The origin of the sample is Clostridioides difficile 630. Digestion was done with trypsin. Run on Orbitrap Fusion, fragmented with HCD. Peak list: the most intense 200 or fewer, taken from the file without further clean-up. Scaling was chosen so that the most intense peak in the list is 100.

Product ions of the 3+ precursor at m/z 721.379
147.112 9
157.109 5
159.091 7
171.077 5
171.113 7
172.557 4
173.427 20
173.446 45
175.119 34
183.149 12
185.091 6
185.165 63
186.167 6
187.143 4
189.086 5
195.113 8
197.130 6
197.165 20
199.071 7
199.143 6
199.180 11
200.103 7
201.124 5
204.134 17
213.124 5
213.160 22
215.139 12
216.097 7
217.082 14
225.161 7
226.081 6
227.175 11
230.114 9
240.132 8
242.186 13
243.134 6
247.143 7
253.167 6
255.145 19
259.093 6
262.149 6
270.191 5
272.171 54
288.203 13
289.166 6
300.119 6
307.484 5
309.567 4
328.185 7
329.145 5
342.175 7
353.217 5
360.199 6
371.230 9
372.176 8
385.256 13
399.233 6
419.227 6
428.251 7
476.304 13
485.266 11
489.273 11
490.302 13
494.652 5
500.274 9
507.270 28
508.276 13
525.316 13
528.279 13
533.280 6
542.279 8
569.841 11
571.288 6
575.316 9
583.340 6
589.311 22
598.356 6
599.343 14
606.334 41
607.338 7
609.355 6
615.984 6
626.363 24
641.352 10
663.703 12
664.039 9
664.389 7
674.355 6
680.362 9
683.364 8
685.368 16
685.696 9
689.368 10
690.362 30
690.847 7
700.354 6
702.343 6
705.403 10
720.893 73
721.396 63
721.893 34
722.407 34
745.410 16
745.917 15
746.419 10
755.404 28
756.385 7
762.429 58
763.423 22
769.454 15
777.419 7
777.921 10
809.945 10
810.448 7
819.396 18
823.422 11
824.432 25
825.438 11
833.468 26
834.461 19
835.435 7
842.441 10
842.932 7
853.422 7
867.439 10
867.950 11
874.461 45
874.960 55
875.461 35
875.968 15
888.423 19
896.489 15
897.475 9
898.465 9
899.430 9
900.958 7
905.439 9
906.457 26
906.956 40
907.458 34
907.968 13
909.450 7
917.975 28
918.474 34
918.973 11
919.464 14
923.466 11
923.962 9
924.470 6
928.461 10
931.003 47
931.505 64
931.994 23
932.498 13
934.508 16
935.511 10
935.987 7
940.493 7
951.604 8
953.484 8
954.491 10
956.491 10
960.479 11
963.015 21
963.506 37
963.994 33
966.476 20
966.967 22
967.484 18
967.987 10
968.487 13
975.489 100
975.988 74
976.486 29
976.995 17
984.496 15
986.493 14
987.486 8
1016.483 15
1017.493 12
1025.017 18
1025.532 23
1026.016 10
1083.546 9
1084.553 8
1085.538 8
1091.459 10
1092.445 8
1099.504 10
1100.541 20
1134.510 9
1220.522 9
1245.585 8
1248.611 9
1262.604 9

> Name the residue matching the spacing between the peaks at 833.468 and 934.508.
With a residue mass of 101.048, threonine (T) matches the gap of 101.040.

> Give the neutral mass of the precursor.
The neutral mass is 2161.115 Da, from (m/z − 1.00728) × 3.

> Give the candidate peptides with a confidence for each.
IVDTTLRDGEQTAGVVFANR
ID confidence: 99%
Other possibilities: none in contention

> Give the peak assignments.
mz,ion
175.119,y1
289.166,y2
360.199,y3
507.270,y4
606.334,y5
705.403,y6
762.429,y7
833.468,y8
934.508,y9
1248.611,y12
867.439,y16²⁺
917.975,y17²⁺
975.489,y18²⁺
1025.017,y19²⁺
213.160,b2
328.185,b3
1100.541,b10
157.109,y1-H2O
589.311,y5-NH3
745.410,y7-NH3
909.450,y17-NH3²⁺
966.476,y18-H2O²⁺
896.489,b8-H2O
897.475,b8-NH3
954.491,b9-NH3
1083.546,b10-NH3
542.279,b10-NH3²⁺
185.165,a2
230.114,internal TAG
186.167,a2+i
508.276,y4+i
607.338,y5+i
746.419,y7-NH3+i
918.474,y17²⁺+i
918.973,y17²⁺+2i
935.511,y9+i
975.988,y18²⁺+i
976.486,y18²⁺+2i
976.995,y18²⁺+3i
1084.553,b10-NH3+i

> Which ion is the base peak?
The ion observed at m/z 975.489 is y18²⁺. It represents the last 18 residues (DTTLRDGEQTAGVVFANR), charge 2+.

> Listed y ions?
y1, y2, y3, y4, y5, y6, y7, y8, y9, y12, y16, y17, y18 and y19.

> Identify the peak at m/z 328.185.
The ion observed at m/z 328.185 is b3. It represents the first 3 residues (IVD), charge 1+.